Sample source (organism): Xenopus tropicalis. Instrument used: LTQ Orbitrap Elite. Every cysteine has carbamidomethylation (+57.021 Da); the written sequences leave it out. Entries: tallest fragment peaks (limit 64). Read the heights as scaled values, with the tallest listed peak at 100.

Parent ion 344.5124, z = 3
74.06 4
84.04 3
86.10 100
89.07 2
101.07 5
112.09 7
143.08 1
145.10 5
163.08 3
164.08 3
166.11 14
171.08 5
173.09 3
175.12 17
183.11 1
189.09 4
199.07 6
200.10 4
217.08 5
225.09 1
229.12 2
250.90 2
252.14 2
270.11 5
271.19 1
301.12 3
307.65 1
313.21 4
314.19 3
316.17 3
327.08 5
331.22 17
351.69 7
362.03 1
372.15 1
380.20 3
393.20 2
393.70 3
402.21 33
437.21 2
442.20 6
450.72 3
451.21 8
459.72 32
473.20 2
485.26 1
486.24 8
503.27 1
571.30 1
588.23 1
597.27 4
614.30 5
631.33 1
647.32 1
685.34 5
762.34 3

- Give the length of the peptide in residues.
  Residue count: 9.

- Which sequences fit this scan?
  LN[Deamidated]TAQGDRR
Estimated confidence: confident, 99%
Also possible: none found

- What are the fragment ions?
  immonium L/I 86.10; y7²⁺ 402.21; y8²⁺ 459.72; y1 175.12; y2 331.22; y2²⁺ 166.11; y8-NH3²⁺ 451.21; y4-NH3 486.24; y6²⁺ 351.69; immonium R-NH3 112.09; internal-N[Deamidated]T-H2O 199.07; internal-N[Deamidated]T 217.08; y5-NH3 614.30; immonium Q 101.07; internal-TA-CO 145.10; y6-NH3 685.34; immonium T 74.06; internal-N[Deamidated]T-CO 189.09; internal-AQ 200.10; y2-H2O 313.21; y5²⁺ 316.17; y8-H2O²⁺ 450.72; internal-TA 173.09; y7-NH3²⁺ 393.70; immonium Q-NH3 84.04; internal-QGD 301.12; y2-NH3 314.19; b2 229.12; y7-H2O²⁺ 393.20; y4²⁺ 252.14; y4 503.27; y5-NH3²⁺ 307.65; y4-H2O 485.26; internal-AQGD 372.15; y5 631.33

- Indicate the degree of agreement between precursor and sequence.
  Referenced to the computed m/z of 344.5125, the error is -0.2 ppm.

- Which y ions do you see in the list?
  y1, y2, y4, y5, y6, y7 and y8.